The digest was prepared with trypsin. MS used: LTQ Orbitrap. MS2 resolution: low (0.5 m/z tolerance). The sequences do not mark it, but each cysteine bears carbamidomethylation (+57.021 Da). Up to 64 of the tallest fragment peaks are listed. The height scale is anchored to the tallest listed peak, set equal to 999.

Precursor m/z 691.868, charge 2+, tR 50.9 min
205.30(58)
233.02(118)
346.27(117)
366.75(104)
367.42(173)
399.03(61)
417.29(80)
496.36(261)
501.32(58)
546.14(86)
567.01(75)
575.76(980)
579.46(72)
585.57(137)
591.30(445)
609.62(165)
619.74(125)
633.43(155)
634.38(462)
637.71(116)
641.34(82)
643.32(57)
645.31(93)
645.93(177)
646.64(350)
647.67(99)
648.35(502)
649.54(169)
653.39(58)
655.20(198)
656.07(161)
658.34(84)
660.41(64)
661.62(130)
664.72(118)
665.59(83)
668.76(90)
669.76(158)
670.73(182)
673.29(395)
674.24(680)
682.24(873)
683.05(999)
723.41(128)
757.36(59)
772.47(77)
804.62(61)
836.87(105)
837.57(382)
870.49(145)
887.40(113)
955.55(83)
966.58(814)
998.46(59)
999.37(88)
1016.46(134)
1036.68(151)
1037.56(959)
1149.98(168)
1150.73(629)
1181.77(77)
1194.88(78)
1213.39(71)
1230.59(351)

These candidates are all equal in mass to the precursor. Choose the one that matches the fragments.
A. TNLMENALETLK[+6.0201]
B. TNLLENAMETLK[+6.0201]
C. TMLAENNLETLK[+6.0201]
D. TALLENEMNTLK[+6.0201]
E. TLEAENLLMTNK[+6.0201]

Choice C (TMLAENNLETLK[+6.0201]). Ion matches (b and y): 7 for A, 6 for B, 18 for C, 5 for D and 3 for E.

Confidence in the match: near certain
Fragment ions: 205.30 a2, 233.02 b2, 346.27 b3, 367.42 y3, 417.29 b4, 496.36 y4, 567.01 y10-H2O++, 575.76 y10++, 641.34 y11++, 643.32 b6-NH3, 660.41 b6, 683.05 precursor-H2O++, 723.41 y6, 757.36 b7-NH3, 837.57 y7, 870.49 b8-NH3, 887.40 b8, 966.58 y8, 998.46 b9-H2O, 1016.46 b9, 1037.56 y9, 1150.73 y10, 1230.59 b11